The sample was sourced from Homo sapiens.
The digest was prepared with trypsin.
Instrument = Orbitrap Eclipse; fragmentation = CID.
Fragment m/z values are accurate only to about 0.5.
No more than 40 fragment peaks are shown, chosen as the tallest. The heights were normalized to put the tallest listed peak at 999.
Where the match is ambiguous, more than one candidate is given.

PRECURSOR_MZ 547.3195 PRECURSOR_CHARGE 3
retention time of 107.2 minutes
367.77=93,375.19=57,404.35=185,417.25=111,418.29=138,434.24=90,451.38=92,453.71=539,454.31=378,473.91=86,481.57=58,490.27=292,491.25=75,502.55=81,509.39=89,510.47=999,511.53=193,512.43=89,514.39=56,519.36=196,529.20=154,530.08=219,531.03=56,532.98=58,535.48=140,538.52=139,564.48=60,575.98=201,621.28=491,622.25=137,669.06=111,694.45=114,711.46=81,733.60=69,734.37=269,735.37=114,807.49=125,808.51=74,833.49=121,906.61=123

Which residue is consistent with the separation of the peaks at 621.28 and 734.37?
The peaks are 113.09 apart, matching leucine or isoleucine (L/I) with residue mass 113.08.

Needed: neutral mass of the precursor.
Taking the proton mass 1.00728 off the m/z and then multiplying by 3 gives 1638.937 Da.

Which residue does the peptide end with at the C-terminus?
R = arginine.

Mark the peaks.
375.19 = y3 +AER, 490.27 = y4 +D, 621.28 = y5 +M, 734.37 = y6 +L, 367.77 = y6^2, 833.49 = y7 +V, 417.25 = y7^2, 473.91 = y8^2 +L, 694.45 = b3 +[TMTpro]-YLL, 807.49 = b4 +L, 906.61 = b5 +V, 453.71 = b5^2, 510.47 = b6^2 +L, 575.98 = b7^2 +M, 669.06 = b9^2 +DA, 733.60 = b10^2 +E, 491.25 = y4 13C, 622.25 = y5 13C, 735.37 = y6 13C, 808.51 = b4 13C

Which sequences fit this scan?
[TMTpro]-YLLLVLMDAER (confidence 0.99)

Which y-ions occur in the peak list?
y3, y4, y5, y6, y7 and y8.

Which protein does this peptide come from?
Signal recognition particle subunit SRP68 (SRP68, Q9UHB9), residues 123 to 133.

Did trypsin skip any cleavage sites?
No, none.

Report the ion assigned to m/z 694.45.
m/z 694.45 is labelled b3, which refers to the first 3 residues (YLL), charge 1+.